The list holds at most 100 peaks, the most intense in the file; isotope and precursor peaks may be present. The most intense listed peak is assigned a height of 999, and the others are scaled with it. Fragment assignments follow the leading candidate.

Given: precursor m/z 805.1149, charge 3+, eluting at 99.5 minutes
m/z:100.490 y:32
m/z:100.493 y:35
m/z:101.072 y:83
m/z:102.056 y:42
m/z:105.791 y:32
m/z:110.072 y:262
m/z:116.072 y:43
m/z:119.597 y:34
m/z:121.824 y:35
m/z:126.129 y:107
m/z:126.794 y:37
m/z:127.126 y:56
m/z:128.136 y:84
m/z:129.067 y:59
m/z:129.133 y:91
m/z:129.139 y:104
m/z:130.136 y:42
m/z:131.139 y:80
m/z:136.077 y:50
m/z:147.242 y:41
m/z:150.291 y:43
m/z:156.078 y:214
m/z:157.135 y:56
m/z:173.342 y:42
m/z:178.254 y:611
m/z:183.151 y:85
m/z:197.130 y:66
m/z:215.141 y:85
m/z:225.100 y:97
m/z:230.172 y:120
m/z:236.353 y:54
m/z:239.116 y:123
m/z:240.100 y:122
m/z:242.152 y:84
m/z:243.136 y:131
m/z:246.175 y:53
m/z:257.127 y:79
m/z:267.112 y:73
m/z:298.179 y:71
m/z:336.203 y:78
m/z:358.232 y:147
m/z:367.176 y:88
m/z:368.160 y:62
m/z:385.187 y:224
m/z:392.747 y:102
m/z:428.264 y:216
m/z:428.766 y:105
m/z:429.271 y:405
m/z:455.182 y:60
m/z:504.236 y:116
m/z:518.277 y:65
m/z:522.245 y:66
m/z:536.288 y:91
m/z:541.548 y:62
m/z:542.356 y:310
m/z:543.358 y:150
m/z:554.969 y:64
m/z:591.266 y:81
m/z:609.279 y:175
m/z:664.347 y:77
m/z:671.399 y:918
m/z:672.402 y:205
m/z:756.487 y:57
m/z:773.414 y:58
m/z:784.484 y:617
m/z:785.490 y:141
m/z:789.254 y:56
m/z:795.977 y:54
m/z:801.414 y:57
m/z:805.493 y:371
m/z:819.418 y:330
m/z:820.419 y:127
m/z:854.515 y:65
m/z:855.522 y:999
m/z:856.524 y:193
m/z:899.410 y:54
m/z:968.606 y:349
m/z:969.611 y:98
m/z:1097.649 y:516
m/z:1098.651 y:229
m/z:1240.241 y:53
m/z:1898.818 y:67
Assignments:
ion	m/z
y1	156.078
y3	385.187
y4	522.245
y5	609.279
y7	819.418
b1	358.232
b2	429.271
b3	542.356
b4	671.399
b5	784.484
b6	855.522
b7	968.606
b8	1097.649
y2-NH3	267.112
y3-H2O	367.176
y3-NH3	368.160
y4-H2O	504.236
y5-H2O	591.266
y7-H2O	801.414
a5	756.487
internal-IE-CO	215.141
internal-SH	225.100
internal-HT	239.116
internal-IQ	242.152
internal-IE	243.136
internal-QQ	257.127
internal-PLS	298.179
internal-PLSHT	536.288
internal-PLSHTQ	664.347
Imm-Q	101.072
Imm-E	102.056
Imm-H	110.072
tag ion	230.172
reporter	126.129
reporter	127.126
reporter	128.136
reporter	129.133
reporter	129.139
reporter	130.136
reporter	131.139
b3 M+1	543.358
b4 M+1	672.402
b5 M+1	785.490
y7 M+1	820.419
b6 M+1	856.524
b7 M+1	969.611
b8 M+1	1098.651
Candidates:
1) (tmt)-QAIELALEIQQQPLSHTQH [firm]
Mods: a TMT 6/10/11-plex tag on the N-terminus; Formula: C103[13C]4H174N29[15N]O33; Monoisotopic mass: 2412.2964 Da; Error: +11.0 ppm; Share of listed intensity explained: 74%; Protein's organism: Desulfitobacterium hafniense; Measured neutral mass: 2412.323 Da; Order not fixed by the main ion series: I9-Q12, P13-L14, T17-Q18

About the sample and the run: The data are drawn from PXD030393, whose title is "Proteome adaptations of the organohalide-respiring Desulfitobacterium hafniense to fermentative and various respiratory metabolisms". The sample is from Desulfitobacterium hafniense DCB-2. The sample: strain: DCB-2; material: cells; extract: OFF-Gel peptide fraction; fraction: 05. Proteins were cut into peptides with trypsin. Mass spectrometer Orbitrap Fusion Lumos, fragmentation HCD.